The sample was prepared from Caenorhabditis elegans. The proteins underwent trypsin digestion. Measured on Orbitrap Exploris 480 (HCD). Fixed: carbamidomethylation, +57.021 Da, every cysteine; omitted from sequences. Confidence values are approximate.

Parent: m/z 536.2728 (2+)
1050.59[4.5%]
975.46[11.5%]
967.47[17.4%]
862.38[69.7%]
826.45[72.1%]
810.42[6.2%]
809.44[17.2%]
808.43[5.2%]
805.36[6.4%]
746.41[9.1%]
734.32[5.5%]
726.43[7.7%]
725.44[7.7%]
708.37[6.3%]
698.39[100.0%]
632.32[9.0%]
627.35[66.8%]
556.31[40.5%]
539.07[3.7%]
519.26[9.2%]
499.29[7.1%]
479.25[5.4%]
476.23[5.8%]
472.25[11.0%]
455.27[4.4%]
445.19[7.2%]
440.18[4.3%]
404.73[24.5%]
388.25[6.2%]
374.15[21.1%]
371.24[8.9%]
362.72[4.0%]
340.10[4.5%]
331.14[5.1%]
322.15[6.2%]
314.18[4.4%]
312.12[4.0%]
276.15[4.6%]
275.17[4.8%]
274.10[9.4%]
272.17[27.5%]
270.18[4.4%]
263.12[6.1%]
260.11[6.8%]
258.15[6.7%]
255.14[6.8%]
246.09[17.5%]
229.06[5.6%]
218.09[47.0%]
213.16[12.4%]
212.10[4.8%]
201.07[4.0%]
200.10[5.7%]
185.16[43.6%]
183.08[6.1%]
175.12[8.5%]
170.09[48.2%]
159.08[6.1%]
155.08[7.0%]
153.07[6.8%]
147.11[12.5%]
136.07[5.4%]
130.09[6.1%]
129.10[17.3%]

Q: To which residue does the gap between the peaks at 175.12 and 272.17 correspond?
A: That is a gap of 97.05, so it matches proline (P) (residue mass 97.05).

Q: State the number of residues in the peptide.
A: Its length is 10 residues.

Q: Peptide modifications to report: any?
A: No, nothing to report.

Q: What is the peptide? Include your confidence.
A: {"NMQAAGQVPR": "very strong, 99%"}

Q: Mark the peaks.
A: 175.12 (y(1)); 200.10 (internal QA); 218.09 (a(2)); 229.06 (b(2)-17); 246.09 (b(2)); 255.14 (y(2)-17); 260.11 (internal MQ); 272.17 (y(2)); 314.18 (y(6)(2+)); 331.14 (internal MQA); 371.24 (y(3)); 374.15 (b(3)); 445.19 (b(4)); 479.25 (y(9)(2+)); 499.29 (y(4)); 556.31 (y(5)); 627.35 (y(6)); 698.39 (y(7)); 826.45 (y(8))

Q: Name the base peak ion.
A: m/z 698.39 is assigned as y(7), that is, the last 7 residues (AAGQVPR), charge 1+.